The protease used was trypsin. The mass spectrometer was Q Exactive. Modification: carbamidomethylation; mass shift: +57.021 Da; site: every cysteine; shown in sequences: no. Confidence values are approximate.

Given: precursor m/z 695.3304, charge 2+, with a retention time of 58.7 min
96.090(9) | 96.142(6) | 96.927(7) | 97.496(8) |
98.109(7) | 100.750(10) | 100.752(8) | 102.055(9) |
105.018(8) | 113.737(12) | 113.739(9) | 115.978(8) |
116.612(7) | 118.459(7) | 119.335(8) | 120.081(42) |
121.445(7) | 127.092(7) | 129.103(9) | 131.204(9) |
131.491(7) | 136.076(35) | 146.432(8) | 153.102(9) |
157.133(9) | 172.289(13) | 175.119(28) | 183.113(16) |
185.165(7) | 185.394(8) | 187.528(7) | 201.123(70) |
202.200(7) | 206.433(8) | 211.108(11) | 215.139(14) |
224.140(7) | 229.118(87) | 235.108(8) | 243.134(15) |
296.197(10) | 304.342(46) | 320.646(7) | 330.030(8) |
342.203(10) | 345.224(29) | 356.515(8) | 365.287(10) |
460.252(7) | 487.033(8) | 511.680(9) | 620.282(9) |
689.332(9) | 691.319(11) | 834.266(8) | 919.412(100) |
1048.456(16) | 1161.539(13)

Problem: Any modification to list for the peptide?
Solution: Nope.

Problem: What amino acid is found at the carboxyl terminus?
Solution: R, that is, arginine.

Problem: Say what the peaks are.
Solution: 102.055 (a1) | 175.119 (y1) | 201.123 (a2) | 211.108 (b2-18) | 215.139 (int(IE-28)) | 229.118 (b2) | 243.134 (int(IE)) | 342.203 (b3) | 345.224 (y3) | 460.252 (y4) | 620.282 (y5) | 691.319 (y6) | 919.412 (y8) | 1048.456 (y9) | 1161.539 (y10)

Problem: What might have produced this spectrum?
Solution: EVIEPMACDGLR (prob. 0.99)

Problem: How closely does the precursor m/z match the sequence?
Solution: Theory gives m/z 695.3287; the error is then +2.5 ppm.